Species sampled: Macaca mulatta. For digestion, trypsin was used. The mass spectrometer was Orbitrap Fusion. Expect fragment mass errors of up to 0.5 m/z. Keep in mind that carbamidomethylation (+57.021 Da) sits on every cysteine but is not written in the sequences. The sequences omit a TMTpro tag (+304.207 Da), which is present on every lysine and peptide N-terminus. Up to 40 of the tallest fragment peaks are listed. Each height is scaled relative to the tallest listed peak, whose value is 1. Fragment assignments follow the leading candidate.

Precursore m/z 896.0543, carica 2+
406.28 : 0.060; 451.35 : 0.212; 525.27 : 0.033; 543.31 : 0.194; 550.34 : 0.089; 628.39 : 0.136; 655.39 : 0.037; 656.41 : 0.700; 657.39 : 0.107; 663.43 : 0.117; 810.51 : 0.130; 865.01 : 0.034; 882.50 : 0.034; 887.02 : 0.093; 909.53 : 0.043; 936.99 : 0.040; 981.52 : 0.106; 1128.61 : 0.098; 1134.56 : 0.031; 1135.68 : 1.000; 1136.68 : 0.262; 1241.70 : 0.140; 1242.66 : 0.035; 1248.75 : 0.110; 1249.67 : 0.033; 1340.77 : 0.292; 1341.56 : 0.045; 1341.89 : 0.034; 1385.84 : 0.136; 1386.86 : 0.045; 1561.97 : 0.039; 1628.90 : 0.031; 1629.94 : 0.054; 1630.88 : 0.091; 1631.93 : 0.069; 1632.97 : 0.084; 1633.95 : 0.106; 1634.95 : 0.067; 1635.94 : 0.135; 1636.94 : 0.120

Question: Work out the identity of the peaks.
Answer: 1135.68 = y7 | 656.41 = b3 | 1340.77 = b9 | 1136.68 = y7+i | 451.35 = y1 | 543.31 = b2 | 1241.70 = b8 | 628.39 = a3 | 1385.84 = y9 | 810.51 = y4 | 663.43 = y3 | 1248.75 = y8 | 657.39 = b3+i | 981.52 = b6 | 1128.61 = b7 | 887.02 = prec-18^2 | 550.34 = y2 | 406.28 = b1 | 1386.86 = y9+i | 909.53 = y5 | 1242.66 = b8+i | 882.50 = b5 | 525.27 = b2-18 | 1249.67 = y8+i

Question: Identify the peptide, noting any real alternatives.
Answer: {"THLPEVFLVK": "confident, 99%"}

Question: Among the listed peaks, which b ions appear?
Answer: b1, b2, b3, b5, b6, b7, b8 and b9.